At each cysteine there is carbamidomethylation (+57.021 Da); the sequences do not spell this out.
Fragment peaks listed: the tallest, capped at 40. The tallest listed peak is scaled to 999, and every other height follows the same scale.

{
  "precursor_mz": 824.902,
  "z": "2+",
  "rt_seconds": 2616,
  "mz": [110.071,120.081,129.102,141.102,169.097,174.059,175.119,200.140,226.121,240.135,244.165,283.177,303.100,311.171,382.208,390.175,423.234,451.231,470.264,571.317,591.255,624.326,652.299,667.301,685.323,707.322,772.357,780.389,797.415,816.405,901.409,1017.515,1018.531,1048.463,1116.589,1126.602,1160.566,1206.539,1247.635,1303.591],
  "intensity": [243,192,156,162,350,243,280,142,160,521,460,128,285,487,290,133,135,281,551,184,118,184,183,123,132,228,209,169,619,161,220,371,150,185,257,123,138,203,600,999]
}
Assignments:
mz,ion
175.119,y1
571.317,y5
797.415,y7
1247.635,y13
624.326,y13++
174.059,b1
303.100,b2
780.389,y7-NH3
1018.531,y10-H2O
240.135,internal PAA
311.171,internal VPGG
451.231,internal PGGPAA
Suggested sequence: [Acetyl]-MEVPGGPAAPEPGEIR
Confidence in the match: fairly high, 90%
Other candidates: none found
Matched intensity: 37%
Backbone bonds with an ion: 6 of 15
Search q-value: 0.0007
Protein: DNA fragmentation factor subunit alpha (DFFA, Q0VC37)
Protein positions: 1-16
Observed mass: 1647.789 Da
Order taken from the database: P4-A9, P10-E11, P12-I15
Looks chimeric with: FAQPGTFEFEYASR/2 at m/z 825.38, with y6 772.357, y7 901.409, y10 1206.539, y11 1303.591

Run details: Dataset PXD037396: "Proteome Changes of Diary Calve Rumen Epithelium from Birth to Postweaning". The sample derives from Bos taurus. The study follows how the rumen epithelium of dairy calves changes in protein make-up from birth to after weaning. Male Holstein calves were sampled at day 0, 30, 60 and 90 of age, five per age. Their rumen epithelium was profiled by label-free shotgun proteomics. Sample conditions: strain: Holstein; material: rumen epithelium. Protease: trypsin. Mass spectrometer: Q Exactive HF. Fragmentation method: HCD.